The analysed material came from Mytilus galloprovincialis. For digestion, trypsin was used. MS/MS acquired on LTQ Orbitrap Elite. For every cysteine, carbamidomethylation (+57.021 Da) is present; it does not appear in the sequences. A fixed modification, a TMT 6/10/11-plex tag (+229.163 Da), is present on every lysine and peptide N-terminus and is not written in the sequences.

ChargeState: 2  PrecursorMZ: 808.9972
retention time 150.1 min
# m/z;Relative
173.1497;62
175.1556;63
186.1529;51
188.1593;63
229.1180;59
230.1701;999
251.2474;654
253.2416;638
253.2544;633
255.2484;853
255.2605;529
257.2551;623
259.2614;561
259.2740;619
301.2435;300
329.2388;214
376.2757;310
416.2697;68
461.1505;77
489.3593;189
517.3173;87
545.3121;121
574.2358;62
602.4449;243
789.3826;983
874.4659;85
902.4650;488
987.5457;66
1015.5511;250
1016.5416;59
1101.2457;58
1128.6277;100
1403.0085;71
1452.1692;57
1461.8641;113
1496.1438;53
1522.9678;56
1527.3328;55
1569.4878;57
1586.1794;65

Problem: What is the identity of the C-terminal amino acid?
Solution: Residue: lysine (K).

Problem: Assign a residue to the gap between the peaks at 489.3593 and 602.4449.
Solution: Gap 113.0856: leucine or isoleucine (L/I), residue mass 113.0841.

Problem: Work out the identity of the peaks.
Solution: [(376.2757, "y1"), (489.3593, "y2"), (602.4449, "y3"), (329.2388, "b1"), (416.2697, "b2"), (545.3121, "b3"), (789.3826, "b5"), (902.4650, "b6"), (1015.5511, "b7"), (1128.6277, "b8"), (301.2435, "a1"), (517.3173, "a3"), (874.4659, "a6"), (461.1505, "int(SEED)"), (230.1701, "whole tag")]

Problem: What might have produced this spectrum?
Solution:
  VSEEDLILLK (99%)